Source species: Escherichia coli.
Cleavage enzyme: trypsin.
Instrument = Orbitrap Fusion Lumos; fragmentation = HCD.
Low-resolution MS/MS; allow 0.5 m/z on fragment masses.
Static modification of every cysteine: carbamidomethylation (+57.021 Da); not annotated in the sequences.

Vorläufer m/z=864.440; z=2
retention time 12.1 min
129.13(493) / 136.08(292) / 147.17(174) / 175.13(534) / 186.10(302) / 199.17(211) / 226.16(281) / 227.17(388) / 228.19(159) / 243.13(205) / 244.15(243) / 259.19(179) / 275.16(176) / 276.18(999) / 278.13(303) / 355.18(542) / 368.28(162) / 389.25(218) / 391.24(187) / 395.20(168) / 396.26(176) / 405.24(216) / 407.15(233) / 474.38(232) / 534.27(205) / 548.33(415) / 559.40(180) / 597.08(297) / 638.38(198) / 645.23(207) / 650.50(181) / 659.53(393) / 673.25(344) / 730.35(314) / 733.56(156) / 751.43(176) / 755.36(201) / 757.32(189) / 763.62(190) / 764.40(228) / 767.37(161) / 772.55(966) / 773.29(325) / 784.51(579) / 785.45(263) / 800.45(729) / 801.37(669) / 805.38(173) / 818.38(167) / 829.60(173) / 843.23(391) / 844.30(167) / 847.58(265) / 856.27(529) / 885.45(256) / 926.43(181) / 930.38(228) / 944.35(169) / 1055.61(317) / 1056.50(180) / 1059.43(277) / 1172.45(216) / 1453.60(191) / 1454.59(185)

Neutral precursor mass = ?
Result 1726.865 Da; calc: (m/z − 1.00728) × 2.

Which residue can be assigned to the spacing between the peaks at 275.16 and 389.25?
A residue mass of 114.04, that of asparagine (N), matches the observed gap of 114.09.

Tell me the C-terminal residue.
K = lysine.

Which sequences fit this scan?
YNEEHGITPQGLNKK
Probability correct: 99%
Alternatives: none found

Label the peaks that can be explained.
129.13 -> y1-H2O, 147.17 -> y1, 275.16 -> y2, 278.13 -> b2, 389.25 -> y3, 407.15 -> b3, 559.40 -> y5, 597.08 -> y11 2+, 645.23 -> a5, 673.25 -> b5, 730.35 -> b6, 784.51 -> y7, 785.45 -> y7 iso1, 843.23 -> b7, 844.30 -> b7 iso1, 856.27 -> precursor-NH3 2+, 885.45 -> y8, 926.43 -> b8-H2O, 944.35 -> b8, 1055.61 -> y10, 1056.50 -> y10 iso1, 1453.60 -> b13, 1454.59 -> b13 iso1

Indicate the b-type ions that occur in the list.
b2, b3, b5, b6, b7, b8 and b13.

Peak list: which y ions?
y1, y2, y3, y5, y7, y8, y10 and y11.

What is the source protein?
UvrABC system protein B (uvrB, P0A8F9), residues 578 to 592.

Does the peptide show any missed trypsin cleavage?
1 in total, after K14.